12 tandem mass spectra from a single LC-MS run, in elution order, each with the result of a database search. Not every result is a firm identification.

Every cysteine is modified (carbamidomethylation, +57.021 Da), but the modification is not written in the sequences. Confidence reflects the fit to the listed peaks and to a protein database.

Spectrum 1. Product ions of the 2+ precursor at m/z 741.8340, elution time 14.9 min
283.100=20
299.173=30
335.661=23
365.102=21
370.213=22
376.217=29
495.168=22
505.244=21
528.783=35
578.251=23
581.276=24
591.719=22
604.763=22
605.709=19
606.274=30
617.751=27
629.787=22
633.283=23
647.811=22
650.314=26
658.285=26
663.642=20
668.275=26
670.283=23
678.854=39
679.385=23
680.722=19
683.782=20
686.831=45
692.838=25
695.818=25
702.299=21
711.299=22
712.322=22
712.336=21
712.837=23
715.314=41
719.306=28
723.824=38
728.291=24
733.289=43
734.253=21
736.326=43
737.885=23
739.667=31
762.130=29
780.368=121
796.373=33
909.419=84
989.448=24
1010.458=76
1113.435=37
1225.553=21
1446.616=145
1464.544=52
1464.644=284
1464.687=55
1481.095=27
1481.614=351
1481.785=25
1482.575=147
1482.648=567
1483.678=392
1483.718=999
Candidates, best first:
#1 QENTTESTSETQK - 0.90
PTMs: none | Error: +3.6 ppm | Explained intensity: 20%
Matched peaks:
283.100=20 <none>
299.173=30 <none>
335.661=23 <none>
365.102=21 <none>
370.213=22 <none>
376.217=29 <y3>
495.168=22 <none>
505.244=21 <none>
528.783=35 <none>
578.251=23 <none>
581.276=24 <none>
591.719=22 <none>
604.763=22 <y11-NH3++>
605.709=19 <none>
606.274=30 <none>
617.751=27 <none>
629.787=22 <none>
633.283=23 <none>
647.811=22 <none>
650.314=26 <none>
658.285=26 <none>
663.642=20 <none>
668.275=26 <none>
670.283=23 <none>
678.854=39 <none>
679.385=23 <none>
680.722=19 <none>
683.782=20 <none>
686.831=45 <none>
692.838=25 <none>
695.818=25 <none>
702.299=21 <none>
711.299=22 <none>
712.322=22 <none>
712.336=21 <none>
712.837=23 <none>
715.314=41 <none>
719.306=28 <none>
723.824=38 <none>
728.291=24 <none>
733.289=43 <none>
734.253=21 <none>
736.326=43 <none>
737.885=23 <none>
739.667=31 <none>
762.130=29 <none>
780.368=121 <y7>
796.373=33 <none>
909.419=84 <y8>
989.448=24 <none>
1010.458=76 <y9>
1113.435=37 <none>
1225.553=21 <y11>
1446.616=145 <none>
1464.544=52 <none>
1464.644=284 <none>
1464.687=55 <none>
1481.095=27 <none>
1481.614=351 <none>
1481.785=25 <none>
1482.575=147 <none>
1482.648=567 <p>
1483.678=392 <none>
1483.718=999 <none>

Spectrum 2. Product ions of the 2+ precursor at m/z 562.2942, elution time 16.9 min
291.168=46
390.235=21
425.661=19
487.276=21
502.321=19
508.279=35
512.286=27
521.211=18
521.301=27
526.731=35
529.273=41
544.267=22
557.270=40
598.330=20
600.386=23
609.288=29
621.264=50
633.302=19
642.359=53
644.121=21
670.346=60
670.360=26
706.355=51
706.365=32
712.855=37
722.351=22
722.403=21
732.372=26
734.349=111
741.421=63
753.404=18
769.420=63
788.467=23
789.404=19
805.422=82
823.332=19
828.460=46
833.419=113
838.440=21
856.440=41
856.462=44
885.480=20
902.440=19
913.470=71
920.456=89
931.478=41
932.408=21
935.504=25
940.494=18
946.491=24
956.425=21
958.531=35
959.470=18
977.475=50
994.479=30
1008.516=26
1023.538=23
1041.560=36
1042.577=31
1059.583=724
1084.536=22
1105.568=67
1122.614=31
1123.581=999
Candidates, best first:
#1 TSM(+15.99)REIVSGK - 0.90
PTMs: oxidation on M3 | Error: +3.1 ppm | Explained intensity: 46%
Matched peaks:
291.168=46 <y3>
390.235=21 <y4>
425.661=19 <none>
487.276=21 <none>
502.321=19 <none>
508.279=35 <none>
512.286=27 <none>
521.211=18 <none>
521.301=27 <none>
526.731=35 <none>
529.273=41 <none>
544.267=22 <none>
557.270=40 <b5-CH4SO>
598.330=20 <none>
600.386=23 <none>
609.288=29 <none>
621.264=50 <b5>
633.302=19 <none>
642.359=53 <none>
644.121=21 <none>
670.346=60 <none>
670.360=26 <none>
706.355=51 <a6>
706.365=32 <none>
712.855=37 <none>
722.351=22 <none>
722.403=21 <none>
732.372=26 <none>
734.349=111 <b6>
741.421=63 <none>
753.404=18 <none>
769.420=63 <b7-CH4SO>
788.467=23 <y7>
789.404=19 <none>
805.422=82 <a7>
823.332=19 <none>
828.460=46 <none>
833.419=113 <b7>
838.440=21 <none>
856.440=41 <none>
856.462=44 <none>
885.480=20 <none>
902.440=19 <b8-H2O>
913.470=71 <none>
920.456=89 <b8>
931.478=41 <none>
932.408=21 <none>
935.504=25 <y8>
940.494=18 <none>
946.491=24 <none>
956.425=21 <none>
958.531=35 <y9-CH4SO>
959.470=18 <b9-H2O>
977.475=50 <b9>
994.479=30 <none>
1008.516=26 <none>
1023.538=23 <none>
1041.560=36 <none>
1042.577=31 <none>
1059.583=724 <none>
1084.536=22 <none>
1105.568=67 <none>
1122.614=31 <none>
1123.581=999 <p>

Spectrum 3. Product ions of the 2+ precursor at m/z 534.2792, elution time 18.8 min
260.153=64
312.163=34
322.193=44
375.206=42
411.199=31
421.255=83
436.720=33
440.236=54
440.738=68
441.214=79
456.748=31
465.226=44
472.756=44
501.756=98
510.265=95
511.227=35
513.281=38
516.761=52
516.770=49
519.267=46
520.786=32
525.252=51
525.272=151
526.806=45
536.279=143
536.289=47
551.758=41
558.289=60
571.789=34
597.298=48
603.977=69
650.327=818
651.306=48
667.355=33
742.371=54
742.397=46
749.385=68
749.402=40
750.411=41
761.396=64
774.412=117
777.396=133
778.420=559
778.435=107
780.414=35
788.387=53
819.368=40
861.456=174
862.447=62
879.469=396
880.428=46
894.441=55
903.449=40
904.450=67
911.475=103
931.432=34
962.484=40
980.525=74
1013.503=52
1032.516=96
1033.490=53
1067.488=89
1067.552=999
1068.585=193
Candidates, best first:
#1 STTKNDVFR - 0.99
PTMs: none | Error: +2.9 ppm | Explained intensity: 55%
Matched peaks:
260.153=64 <none>
312.163=34 <none>
322.193=44 <y2>
375.206=42 <none>
411.199=31 <none>
421.255=83 <y3>
436.720=33 <none>
440.236=54 <y7++>
440.738=68 <none>
441.214=79 <none>
456.748=31 <none>
465.226=44 <none>
472.756=44 <none>
501.756=98 <none>
510.265=95 <none>
511.227=35 <none>
513.281=38 <none>
516.761=52 <none>
516.770=49 <none>
519.267=46 <none>
520.786=32 <none>
525.252=51 <none>
525.272=151 <p-H2O++>
526.806=45 <none>
536.279=143 <y4>
536.289=47 <none>
551.758=41 <none>
558.289=60 <none>
571.789=34 <none>
597.298=48 <none>
603.977=69 <none>
650.327=818 <y5>
651.306=48 <none>
667.355=33 <none>
742.371=54 <none>
742.397=46 <none>
749.385=68 <none>
749.402=40 <none>
750.411=41 <none>
761.396=64 <y6-NH3>
774.412=117 <none>
777.396=133 <none>
778.420=559 <y6>
778.435=107 <none>
780.414=35 <none>
788.387=53 <none>
819.368=40 <none>
861.456=174 <y7-H2O>
862.447=62 <y7-NH3>
879.469=396 <y7>
880.428=46 <none>
894.441=55 <none>
903.449=40 <none>
904.450=67 <none>
911.475=103 <none>
931.432=34 <none>
962.484=40 <none>
980.525=74 <y8>
1013.503=52 <none>
1032.516=96 <none>
1033.490=53 <none>
1067.488=89 <none>
1067.552=999 <p>
1068.585=193 <none>

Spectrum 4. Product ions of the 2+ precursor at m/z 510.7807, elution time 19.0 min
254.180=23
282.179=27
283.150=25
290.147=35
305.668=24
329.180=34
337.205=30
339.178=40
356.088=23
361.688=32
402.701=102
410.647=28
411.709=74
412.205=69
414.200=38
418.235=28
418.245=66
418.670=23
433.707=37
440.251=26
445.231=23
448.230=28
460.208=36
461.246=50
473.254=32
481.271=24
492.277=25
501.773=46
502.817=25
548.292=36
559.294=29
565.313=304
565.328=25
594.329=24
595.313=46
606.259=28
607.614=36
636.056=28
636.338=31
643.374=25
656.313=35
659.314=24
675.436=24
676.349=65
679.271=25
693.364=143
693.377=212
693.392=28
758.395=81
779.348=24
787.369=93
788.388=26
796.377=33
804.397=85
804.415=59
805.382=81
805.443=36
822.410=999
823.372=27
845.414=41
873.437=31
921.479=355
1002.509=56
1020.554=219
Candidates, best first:
#1 VVEQFKDR - 0.99
PTMs: none | Error: +6.7 ppm | Explained intensity: 59% | Protein: GAPS4 PD-(D/E)XK nuclease domain-containing protein (D1632_08770, A0A3M7LAX9)
Matched peaks:
254.180=23 <none>
282.179=27 <none>
283.150=25 <none>
290.147=35 <y2>
305.668=24 <none>
329.180=34 <none>
337.205=30 <none>
339.178=40 <none>
356.088=23 <none>
361.688=32 <none>
402.701=102 <y6-H2O++>
410.647=28 <none>
411.709=74 <y6++>
412.205=69 <none>
414.200=38 <none>
418.235=28 <none>
418.245=66 <y3>
418.670=23 <none>
433.707=37 <none>
440.251=26 <none>
445.231=23 <none>
448.230=28 <none>
460.208=36 <none>
461.246=50 <y7++>
473.254=32 <none>
481.271=24 <none>
492.277=25 <none>
501.773=46 <p-H2O++>
502.817=25 <none>
548.292=36 <y4-NH3>
559.294=29 <none>
565.313=304 <y4>
565.328=25 <none>
594.329=24 <none>
595.313=46 <none>
606.259=28 <none>
607.614=36 <none>
636.056=28 <none>
636.338=31 <none>
643.374=25 <none>
656.313=35 <none>
659.314=24 <none>
675.436=24 <none>
676.349=65 <y5-NH3>
679.271=25 <none>
693.364=143 <y5>
693.377=212 <none>
693.392=28 <none>
758.395=81 <none>
779.348=24 <none>
787.369=93 <none>
788.388=26 <none>
796.377=33 <none>
804.397=85 <y6-H2O>
804.415=59 <none>
805.382=81 <y6-NH3>
805.443=36 <none>
822.410=999 <y6>
823.372=27 <none>
845.414=41 <none>
873.437=31 <none>
921.479=355 <y7>
1002.509=56 <none>
1020.554=219 <p>

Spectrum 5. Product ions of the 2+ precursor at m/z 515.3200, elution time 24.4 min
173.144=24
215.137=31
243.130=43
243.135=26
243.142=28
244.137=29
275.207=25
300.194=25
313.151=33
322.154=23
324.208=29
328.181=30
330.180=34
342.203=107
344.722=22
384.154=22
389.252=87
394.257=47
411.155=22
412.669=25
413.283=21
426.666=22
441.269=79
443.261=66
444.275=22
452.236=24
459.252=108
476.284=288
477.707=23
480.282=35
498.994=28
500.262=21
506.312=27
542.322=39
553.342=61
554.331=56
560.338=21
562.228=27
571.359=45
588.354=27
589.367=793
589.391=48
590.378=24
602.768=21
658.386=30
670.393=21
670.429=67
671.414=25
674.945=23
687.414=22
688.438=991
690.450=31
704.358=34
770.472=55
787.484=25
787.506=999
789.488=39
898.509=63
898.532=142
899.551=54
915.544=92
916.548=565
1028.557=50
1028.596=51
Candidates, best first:
#1 LEVVLSNKK - 0.99
PTMs: none | Error: +2.4 ppm | Explained intensity: 77%
Matched peaks:
173.144=24 <none>
215.137=31 <a2>
243.130=43 <none>
243.135=26 <b2>
243.142=28 <none>
244.137=29 <none>
275.207=25 <y2>
300.194=25 <internal VLS>
313.151=33 <none>
322.154=23 <none>
324.208=29 <none>
328.181=30 <none>
330.180=34 <internal SNK>
342.203=107 <b3>
344.722=22 <y6++>
384.154=22 <none>
389.252=87 <y3>
394.257=47 <y7++>
411.155=22 <none>
412.669=25 <none>
413.283=21 <none>
426.666=22 <none>
441.269=79 <b4>
443.261=66 <internal LSNK>
444.275=22 <none>
452.236=24 <none>
459.252=108 <y4-NH3>
476.284=288 <y4>
477.707=23 <none>
480.282=35 <none>
498.994=28 <none>
500.262=21 <none>
506.312=27 <p-H2O++>
542.322=39 <none>
553.342=61 <none>
554.331=56 <none>
560.338=21 <none>
562.228=27 <none>
571.359=45 <y5-H2O>
588.354=27 <none>
589.367=793 <y5>
589.391=48 <none>
590.378=24 <none>
602.768=21 <none>
658.386=30 <none>
670.393=21 <none>
670.429=67 <y6-H2O>
671.414=25 <y6-NH3>
674.945=23 <none>
687.414=22 <none>
688.438=991 <y6>
690.450=31 <none>
704.358=34 <none>
770.472=55 <y7-NH3>
787.484=25 <none>
787.506=999 <y7>
789.488=39 <none>
898.509=63 <none>
898.532=142 <y8-H2O>
899.551=54 <none>
915.544=92 <none>
916.548=565 <y8>
1028.557=50 <none>
1028.596=51 <none>

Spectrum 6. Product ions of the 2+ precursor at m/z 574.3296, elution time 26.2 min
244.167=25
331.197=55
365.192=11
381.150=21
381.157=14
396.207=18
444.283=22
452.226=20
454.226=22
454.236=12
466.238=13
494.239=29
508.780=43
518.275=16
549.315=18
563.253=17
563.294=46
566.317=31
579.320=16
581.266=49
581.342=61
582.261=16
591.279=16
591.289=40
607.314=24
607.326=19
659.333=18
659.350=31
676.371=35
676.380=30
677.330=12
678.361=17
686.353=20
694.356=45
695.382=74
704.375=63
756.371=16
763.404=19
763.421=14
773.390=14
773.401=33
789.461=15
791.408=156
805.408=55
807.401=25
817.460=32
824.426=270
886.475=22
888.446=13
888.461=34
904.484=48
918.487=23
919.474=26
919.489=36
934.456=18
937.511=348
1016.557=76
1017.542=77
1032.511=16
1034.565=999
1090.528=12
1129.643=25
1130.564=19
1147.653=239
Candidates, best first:
#1 IPLENHLSPK - 0.99
PTMs: none | Error: +4.3 ppm | Explained intensity: 73% | Protein: Uncharacterized protein (D1632_05550, A0A3M7LFU7)
Matched peaks:
244.167=25 <y2>
331.197=55 <y3>
365.192=11 <internal NHL>
381.150=21 <internal ENH>
381.157=14 <none>
396.207=18 <none>
444.283=22 <y4>
452.226=20 <internal NHLS>
454.226=22 <none>
454.236=12 <none>
466.238=13 <none>
494.239=29 <internal LENH>
508.780=43 <y9-H2O++>
518.275=16 <none>
549.315=18 <none>
563.253=17 <none>
563.294=46 <none>
566.317=31 <none>
579.320=16 <none>
581.266=49 <none>
581.342=61 <y5>
582.261=16 <none>
591.279=16 <none>
591.289=40 <internal PLENH>
607.314=24 <none>
607.326=19 <none>
659.333=18 <none>
659.350=31 <none>
676.371=35 <none>
676.380=30 <a6>
677.330=12 <none>
678.361=17 <y6-NH3>
686.353=20 <none>
694.356=45 <none>
695.382=74 <y6>
704.375=63 <b6>
756.371=16 <none>
763.404=19 <none>
763.421=14 <none>
773.390=14 <none>
773.401=33 <none>
789.461=15 <a7>
791.408=156 <none>
805.408=55 <none>
807.401=25 <y7-NH3>
817.460=32 <b7>
824.426=270 <y7>
886.475=22 <b8-H2O>
888.446=13 <none>
888.461=34 <none>
904.484=48 <b8>
918.487=23 <none>
919.474=26 <none>
919.489=36 <y8-H2O>
934.456=18 <none>
937.511=348 <y8>
1016.557=76 <y9-H2O>
1017.542=77 <y9-NH3>
1032.511=16 <none>
1034.565=999 <y9>
1090.528=12 <none>
1129.643=25 <none>
1130.564=19 <none>
1147.653=239 <p>

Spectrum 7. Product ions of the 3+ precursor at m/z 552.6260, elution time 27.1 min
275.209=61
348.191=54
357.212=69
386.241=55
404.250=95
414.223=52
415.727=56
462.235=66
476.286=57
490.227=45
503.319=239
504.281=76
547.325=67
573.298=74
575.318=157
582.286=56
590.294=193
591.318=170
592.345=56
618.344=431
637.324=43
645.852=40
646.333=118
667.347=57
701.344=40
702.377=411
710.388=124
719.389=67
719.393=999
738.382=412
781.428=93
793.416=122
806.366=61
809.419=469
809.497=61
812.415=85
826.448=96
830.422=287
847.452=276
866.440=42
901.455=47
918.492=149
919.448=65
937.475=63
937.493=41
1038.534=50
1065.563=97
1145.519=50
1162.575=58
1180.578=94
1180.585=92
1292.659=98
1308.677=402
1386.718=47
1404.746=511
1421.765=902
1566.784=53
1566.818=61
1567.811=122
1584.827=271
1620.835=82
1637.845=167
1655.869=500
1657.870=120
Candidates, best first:
#1 NYLFLPFRDATNGK - 0.60
Matched peaks: none made

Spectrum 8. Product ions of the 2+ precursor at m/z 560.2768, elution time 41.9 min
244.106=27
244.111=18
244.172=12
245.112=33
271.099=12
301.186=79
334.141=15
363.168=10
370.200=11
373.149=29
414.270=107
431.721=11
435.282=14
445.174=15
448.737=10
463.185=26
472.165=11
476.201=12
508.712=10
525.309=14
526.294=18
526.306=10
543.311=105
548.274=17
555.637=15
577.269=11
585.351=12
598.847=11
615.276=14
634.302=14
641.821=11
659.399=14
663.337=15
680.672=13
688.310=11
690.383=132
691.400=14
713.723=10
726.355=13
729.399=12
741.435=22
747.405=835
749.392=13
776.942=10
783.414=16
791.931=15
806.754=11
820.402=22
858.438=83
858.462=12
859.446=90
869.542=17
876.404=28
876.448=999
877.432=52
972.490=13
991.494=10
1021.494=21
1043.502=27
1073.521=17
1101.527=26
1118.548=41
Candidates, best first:
#1 GWEGFEIGPK - 0.99
PTMs: none | Error: -0.5 ppm | Explained intensity: 77%
Matched peaks:
244.106=27 <b2>
244.111=18 <none>
244.172=12 <none>
245.112=33 <none>
271.099=12 <none>
301.186=79 <y3>
334.141=15 <internal EGF>
363.168=10 <none>
370.200=11 <none>
373.149=29 <b3>
414.270=107 <y4>
431.721=11 <none>
435.282=14 <none>
445.174=15 <none>
448.737=10 <none>
463.185=26 <internal EGFE>
472.165=11 <none>
476.201=12 <none>
508.712=10 <none>
525.309=14 <y5-H2O>
526.294=18 <y5-NH3>
526.306=10 <none>
543.311=105 <y5>
548.274=17 <none>
555.637=15 <none>
577.269=11 <none>
585.351=12 <none>
598.847=11 <none>
615.276=14 <none>
634.302=14 <none>
641.821=11 <none>
659.399=14 <none>
663.337=15 <none>
680.672=13 <none>
688.310=11 <none>
690.383=132 <y6>
691.400=14 <none>
713.723=10 <none>
726.355=13 <none>
729.399=12 <y7-H2O>
741.435=22 <none>
747.405=835 <y7>
749.392=13 <none>
776.942=10 <none>
783.414=16 <none>
791.931=15 <none>
806.754=11 <none>
820.402=22 <none>
858.438=83 <y8-H2O>
858.462=12 <none>
859.446=90 <y8-H2O isotope>
869.542=17 <none>
876.404=28 <none>
876.448=999 <y8>
877.432=52 <none>
972.490=13 <none>
991.494=10 <none>
1021.494=21 <none>
1043.502=27 <none>
1073.521=17 <none>
1101.527=26 <none>
1118.548=41 <none>

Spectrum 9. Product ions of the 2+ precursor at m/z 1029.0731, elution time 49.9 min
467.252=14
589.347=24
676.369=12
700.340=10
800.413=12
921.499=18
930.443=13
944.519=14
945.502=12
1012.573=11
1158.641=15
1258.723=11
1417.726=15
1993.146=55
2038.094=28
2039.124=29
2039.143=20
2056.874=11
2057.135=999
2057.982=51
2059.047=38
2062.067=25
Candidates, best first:
#1 SKDIEQVVITGVADIAKDR - 0.90
PTMs: none | Error: +7.4 ppm | Explained intensity: 5%
Matched peaks:
467.252=14 <none>
589.347=24 <none>
676.369=12 <none>
700.340=10 <none>
800.413=12 <b7>
921.499=18 <y17++>
930.443=13 <none>
944.519=14 <y9>
945.502=12 <none>
1012.573=11 <b9>
1158.641=15 <y11>
1258.723=11 <none>
1417.726=15 <none>
1993.146=55 <none>
2038.094=28 <none>
2039.124=29 <none>
2039.143=20 <none>
2056.874=11 <none>
2057.135=999 <none>
2057.982=51 <none>
2059.047=38 <none>
2062.067=25 <none>

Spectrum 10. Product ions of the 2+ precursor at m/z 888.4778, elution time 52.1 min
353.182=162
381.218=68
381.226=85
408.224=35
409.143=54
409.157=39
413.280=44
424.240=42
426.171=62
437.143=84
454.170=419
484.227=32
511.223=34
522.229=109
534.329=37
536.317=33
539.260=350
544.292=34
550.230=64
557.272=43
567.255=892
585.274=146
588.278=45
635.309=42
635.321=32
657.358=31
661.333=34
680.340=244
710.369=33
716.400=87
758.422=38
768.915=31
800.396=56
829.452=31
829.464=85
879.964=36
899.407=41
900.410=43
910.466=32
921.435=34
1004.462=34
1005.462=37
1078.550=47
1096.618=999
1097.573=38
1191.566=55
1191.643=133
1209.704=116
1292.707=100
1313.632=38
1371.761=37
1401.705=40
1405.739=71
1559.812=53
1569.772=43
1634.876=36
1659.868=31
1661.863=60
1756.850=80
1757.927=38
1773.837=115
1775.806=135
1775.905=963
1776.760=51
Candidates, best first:
#1 (-17.03)-QNNNLIPGIATLYPHK - 0.90
PTMs: cyclisation to pyroglutamate on the N-terminus | Error: +2.5 ppm | Explained intensity: 47% | Protein: T9SS C-terminal target domain-containing protein (D1632_04235, A0A3M7LEM2)
Matched peaks:
353.182=162 <none>
381.218=68 <none>
381.226=85 <y3>
408.224=35 <none>
409.143=54 <none>
409.157=39 <none>
413.280=44 <none>
424.240=42 <none>
426.171=62 <none>
437.143=84 <b4-NH3>
454.170=419 <b4>
484.227=32 <none>
511.223=34 <none>
522.229=109 <none>
534.329=37 <none>
536.317=33 <none>
539.260=350 <a5>
544.292=34 <y4>
550.230=64 <b5-NH3>
557.272=43 <none>
567.255=892 <b5>
585.274=146 <none>
588.278=45 <none>
635.309=42 <none>
635.321=32 <none>
657.358=31 <none>
661.333=34 <none>
680.340=244 <b6>
710.369=33 <none>
716.400=87 <none>
758.422=38 <y6>
768.915=31 <none>
800.396=56 <none>
829.452=31 <y7>
829.464=85 <none>
879.964=36 <p-NH3++>
899.407=41 <none>
900.410=43 <none>
910.466=32 <none>
921.435=34 <none>
1004.462=34 <none>
1005.462=37 <none>
1078.550=47 <none>
1096.618=999 <y10>
1097.573=38 <none>
1191.566=55 <none>
1191.643=133 <none>
1209.704=116 <y11>
1292.707=100 <none>
1313.632=38 <none>
1371.761=37 <none>
1401.705=40 <none>
1405.739=71 <none>
1559.812=53 <none>
1569.772=43 <none>
1634.876=36 <none>
1659.868=31 <none>
1661.863=60 <none>
1756.850=80 <none>
1757.927=38 <none>
1773.837=115 <none>
1775.806=135 <none>
1775.905=963 <none>
1776.760=51 <none>

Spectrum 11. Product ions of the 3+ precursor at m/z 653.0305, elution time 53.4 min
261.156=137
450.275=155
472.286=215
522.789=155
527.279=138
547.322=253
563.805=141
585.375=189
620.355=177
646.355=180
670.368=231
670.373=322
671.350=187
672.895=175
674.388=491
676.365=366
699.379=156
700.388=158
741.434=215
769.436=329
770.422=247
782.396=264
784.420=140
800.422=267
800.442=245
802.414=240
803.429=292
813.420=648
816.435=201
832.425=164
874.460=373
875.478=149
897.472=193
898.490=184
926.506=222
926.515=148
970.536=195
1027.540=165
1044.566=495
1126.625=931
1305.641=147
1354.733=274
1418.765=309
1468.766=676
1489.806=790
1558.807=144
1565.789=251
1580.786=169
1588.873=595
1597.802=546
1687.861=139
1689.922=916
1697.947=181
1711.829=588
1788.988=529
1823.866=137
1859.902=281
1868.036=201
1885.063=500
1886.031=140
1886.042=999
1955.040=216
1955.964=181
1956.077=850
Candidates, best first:
#1 APVTVANFIGLAEGKIDNK - 0.99
PTMs: none | Error: +0.8 ppm | Explained intensity: 35%
Matched peaks:
261.156=137 <y2>
450.275=155 <b5-H2O>
472.286=215 <none>
522.789=155 <y10++>
527.279=138 <none>
547.322=253 <none>
563.805=141 <none>
585.375=189 <none>
620.355=177 <none>
646.355=180 <none>
670.368=231 <none>
670.373=322 <none>
671.350=187 <none>
672.895=175 <none>
674.388=491 <y6>
676.365=366 <none>
699.379=156 <none>
700.388=158 <none>
741.434=215 <none>
769.436=329 <none>
770.422=247 <none>
782.396=264 <none>
784.420=140 <none>
800.422=267 <none>
800.442=245 <none>
802.414=240 <none>
803.429=292 <y7>
813.420=648 <none>
816.435=201 <none>
832.425=164 <none>
874.460=373 <y8>
875.478=149 <none>
897.472=193 <b18-NH3++>
898.490=184 <none>
926.506=222 <none>
926.515=148 <none>
970.536=195 <b10>
1027.540=165 <y10-NH3>
1044.566=495 <y10>
1126.625=931 <none>
1305.641=147 <none>
1354.733=274 <none>
1418.765=309 <y13>
1468.766=676 <none>
1489.806=790 <y14>
1558.807=144 <none>
1565.789=251 <none>
1580.786=169 <none>
1588.873=595 <y15>
1597.802=546 <none>
1687.861=139 <none>
1689.922=916 <y16>
1697.947=181 <none>
1711.829=588 <none>
1788.988=529 <y17>
1823.866=137 <none>
1859.902=281 <none>
1868.036=201 <y18-H2O>
1885.063=500 <none>
1886.031=140 <none>
1886.042=999 <y18>
1955.040=216 <none>
1955.964=181 <none>
1956.077=850 <none>

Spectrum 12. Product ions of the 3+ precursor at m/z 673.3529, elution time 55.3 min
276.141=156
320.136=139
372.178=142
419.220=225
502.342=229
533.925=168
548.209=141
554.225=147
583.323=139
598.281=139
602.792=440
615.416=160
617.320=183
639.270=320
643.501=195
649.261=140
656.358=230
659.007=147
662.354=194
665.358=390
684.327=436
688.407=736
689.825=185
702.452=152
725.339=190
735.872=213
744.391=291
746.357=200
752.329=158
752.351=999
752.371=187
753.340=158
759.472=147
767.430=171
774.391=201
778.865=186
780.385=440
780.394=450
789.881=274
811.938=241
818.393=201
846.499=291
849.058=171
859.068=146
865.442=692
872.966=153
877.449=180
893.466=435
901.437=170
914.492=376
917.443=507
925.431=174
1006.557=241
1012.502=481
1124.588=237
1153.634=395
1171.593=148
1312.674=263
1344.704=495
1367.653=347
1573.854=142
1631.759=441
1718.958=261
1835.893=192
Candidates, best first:
#1 CLNHNILFLIDNQLYK - 0.99
PTMs: only the fixed ones | Error: -4.3 ppm | Explained intensity: 29% | Protein: Uncharacterized protein (D1632_10245, A0A3M7LCL7)
Matched peaks:
276.141=156 <none>
320.136=139 <b5++>
372.178=142 <none>
419.220=225 <none>
502.342=229 <none>
533.925=168 <none>
548.209=141 <none>
554.225=147 <none>
583.323=139 <none>
598.281=139 <none>
602.792=440 <none>
615.416=160 <none>
617.320=183 <none>
639.270=320 <b5>
643.501=195 <none>
649.261=140 <none>
656.358=230 <none>
659.007=147 <none>
662.354=194 <none>
665.358=390 <y5>
684.327=436 <none>
688.407=736 <none>
689.825=185 <none>
702.452=152 <none>
725.339=190 <none>
735.872=213 <none>
744.391=291 <none>
746.357=200 <none>
752.329=158 <none>
752.351=999 <b6>
752.371=187 <none>
753.340=158 <none>
759.472=147 <none>
767.430=171 <none>
774.391=201 <none>
778.865=186 <none>
780.385=440 <y6>
780.394=450 <none>
789.881=274 <b13-NH3++>
811.938=241 <none>
818.393=201 <none>
846.499=291 <none>
849.058=171 <none>
859.068=146 <none>
865.442=692 <b7>
872.966=153 <y14++>
877.449=180 <none>
893.466=435 <y7>
901.437=170 <none>
914.492=376 <none>
917.443=507 <none>
925.431=174 <none>
1006.557=241 <y8>
1012.502=481 <b8>
1124.588=237 <none>
1153.634=395 <y9>
1171.593=148 <none>
1312.674=263 <none>
1344.704=495 <none>
1367.653=347 <none>
1573.854=142 <none>
1631.759=441 <none>
1718.958=261 <none>
1835.893=192 <none>

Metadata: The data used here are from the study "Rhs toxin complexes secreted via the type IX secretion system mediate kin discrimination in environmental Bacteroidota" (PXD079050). Taxonomy: Chryseobacterium nematophagum. Overnight culture supernatants were filtered and proteins precipitated with TCA, then digested with trypsin by FASP. Peptides were run by nanoLC on a C18 Aurora column coupled to a timsTOF HT in DDA-PASEF mode. Sample conditions: material: culture supernatant (secreted proteins); time: overnight culture; extract: TCA precipitation. Digest: trypsin. MS instrument: timsTOF HT.